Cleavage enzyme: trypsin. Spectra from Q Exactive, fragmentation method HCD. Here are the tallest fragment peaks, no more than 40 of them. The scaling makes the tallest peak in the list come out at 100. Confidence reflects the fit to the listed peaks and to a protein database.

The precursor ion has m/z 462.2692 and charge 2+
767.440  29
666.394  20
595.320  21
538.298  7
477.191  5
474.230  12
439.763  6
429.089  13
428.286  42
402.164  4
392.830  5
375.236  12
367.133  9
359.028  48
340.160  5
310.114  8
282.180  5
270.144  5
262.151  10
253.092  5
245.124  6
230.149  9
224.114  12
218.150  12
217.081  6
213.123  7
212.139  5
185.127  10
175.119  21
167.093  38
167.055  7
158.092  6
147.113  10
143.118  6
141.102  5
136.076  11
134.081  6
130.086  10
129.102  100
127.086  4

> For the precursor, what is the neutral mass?
M = (m/z − 1.00728) × 2 = 922.524 Da.

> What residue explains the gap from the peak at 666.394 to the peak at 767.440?
The gap equals 101.046 and corresponds to threonine (T), which has a residue mass of 101.048.

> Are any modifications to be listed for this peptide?
Yes. Modification entry: carbamidomethylation on the N-terminus.

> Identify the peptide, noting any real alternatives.
[Carbamidomethyl]-VTTHPLAK - 0.85

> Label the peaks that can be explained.
129.10,a1
130.09,y1-NH3
147.11,y1
185.13,internal LA
218.15,y2
230.15,a2
282.18,internal PLA
340.16,internal TTH
428.29,y4
666.39,y6
767.44,y7

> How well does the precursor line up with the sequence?
Error in ppm: +0.2 (calculated m/z 462.2691).